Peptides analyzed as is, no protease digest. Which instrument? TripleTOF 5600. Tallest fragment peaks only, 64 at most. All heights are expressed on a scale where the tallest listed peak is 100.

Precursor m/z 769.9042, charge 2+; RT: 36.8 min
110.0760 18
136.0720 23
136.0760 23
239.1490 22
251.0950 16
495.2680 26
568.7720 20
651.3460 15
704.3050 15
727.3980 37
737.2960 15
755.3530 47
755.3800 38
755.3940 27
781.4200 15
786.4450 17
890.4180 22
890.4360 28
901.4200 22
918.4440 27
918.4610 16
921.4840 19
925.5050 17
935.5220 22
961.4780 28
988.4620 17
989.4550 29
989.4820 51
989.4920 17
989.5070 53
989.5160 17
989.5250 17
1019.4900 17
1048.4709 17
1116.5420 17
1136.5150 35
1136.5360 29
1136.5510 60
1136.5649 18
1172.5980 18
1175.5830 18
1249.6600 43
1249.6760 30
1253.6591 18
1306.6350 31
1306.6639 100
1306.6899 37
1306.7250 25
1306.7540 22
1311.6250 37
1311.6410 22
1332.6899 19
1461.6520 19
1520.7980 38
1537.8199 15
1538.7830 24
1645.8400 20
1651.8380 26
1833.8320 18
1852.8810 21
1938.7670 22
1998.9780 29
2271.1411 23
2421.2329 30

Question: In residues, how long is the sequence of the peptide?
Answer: Residue count: 14.

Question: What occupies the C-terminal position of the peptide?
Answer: It is threonine (T).

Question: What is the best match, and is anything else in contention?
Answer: ARENNAVYAFLGLT
Conf.: firm, 99%
Could also be: n/a

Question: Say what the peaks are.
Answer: 1311.64 y12; 755.38 b7; 918.44 b8; 989.48 b9; 1136.55 b10; 568.77 b10++; 1249.66 b11; 1306.66 b12; 901.42 b8-NH3; 961.48 a9; 1538.78 parent; 495.27 internal YAFL; 136.08 imm Y

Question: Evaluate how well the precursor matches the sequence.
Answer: The calculated m/z comes out at 769.9017, for an error of +3.2 ppm.